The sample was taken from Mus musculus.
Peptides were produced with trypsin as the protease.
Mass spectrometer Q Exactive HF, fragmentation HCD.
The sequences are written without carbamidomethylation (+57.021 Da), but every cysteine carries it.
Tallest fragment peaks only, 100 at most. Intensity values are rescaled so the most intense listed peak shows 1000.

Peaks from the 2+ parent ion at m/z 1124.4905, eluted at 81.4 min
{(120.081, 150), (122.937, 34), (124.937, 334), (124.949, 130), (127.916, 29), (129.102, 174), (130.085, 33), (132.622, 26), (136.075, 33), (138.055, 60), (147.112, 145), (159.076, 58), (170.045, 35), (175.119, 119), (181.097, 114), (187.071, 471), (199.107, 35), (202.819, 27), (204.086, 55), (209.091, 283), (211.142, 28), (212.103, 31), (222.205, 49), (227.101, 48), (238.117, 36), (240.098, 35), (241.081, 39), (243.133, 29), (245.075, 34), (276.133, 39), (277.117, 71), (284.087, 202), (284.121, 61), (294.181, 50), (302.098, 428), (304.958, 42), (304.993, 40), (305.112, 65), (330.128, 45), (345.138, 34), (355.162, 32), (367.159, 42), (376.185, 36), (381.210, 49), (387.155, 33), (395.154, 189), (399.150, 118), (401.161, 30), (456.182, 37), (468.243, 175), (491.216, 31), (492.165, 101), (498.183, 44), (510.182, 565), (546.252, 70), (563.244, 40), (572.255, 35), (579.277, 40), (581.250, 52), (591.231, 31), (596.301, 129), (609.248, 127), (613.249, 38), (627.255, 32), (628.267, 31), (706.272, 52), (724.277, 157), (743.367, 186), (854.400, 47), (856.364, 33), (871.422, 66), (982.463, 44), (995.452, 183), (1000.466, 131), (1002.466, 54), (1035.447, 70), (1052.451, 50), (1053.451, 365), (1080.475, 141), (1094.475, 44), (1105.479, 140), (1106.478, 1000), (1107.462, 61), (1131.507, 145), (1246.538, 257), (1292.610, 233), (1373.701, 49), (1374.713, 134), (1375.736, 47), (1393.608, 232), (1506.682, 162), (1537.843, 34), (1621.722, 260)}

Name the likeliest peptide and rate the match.
  EPGEDVDLFDMEQFQSSFK, 99%

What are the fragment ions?
510.182 b5-18, 302.098 internal GED, 209.091 b2-18, 1621.722 y13, 1246.538 y10, 1393.608 y11, 284.087 internal GED-18, 395.154 b4-18, 743.367 y6, 468.243 y4, 129.102 y1-18, 1506.682 y12, 724.277 b7-18, 120.081 imm(F), 1131.507 y9, 147.112 y1, 1000.466 y8, 596.301 y5, 609.248 b6-18, 399.150 internal PGED, 871.422 y7, 284.121 b3, 294.181 y2, 381.210 y3, 227.101 b2, 854.400 y7-17, 330.128 internal DVD, 982.463 y8-18, 579.277 y5-17, 376.185 internal DLF, 199.107 a2, 130.085 y1-17, 627.255 b6, 401.161 internal GEDV

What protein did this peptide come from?
Centromere protein N (Cenpn, Q9CZW2), residues 91 to 109.

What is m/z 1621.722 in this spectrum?
The signal at m/z 1621.722 corresponds to y13, namely the last 13 residues (DLFDMEQFQSSFK), charge 1+.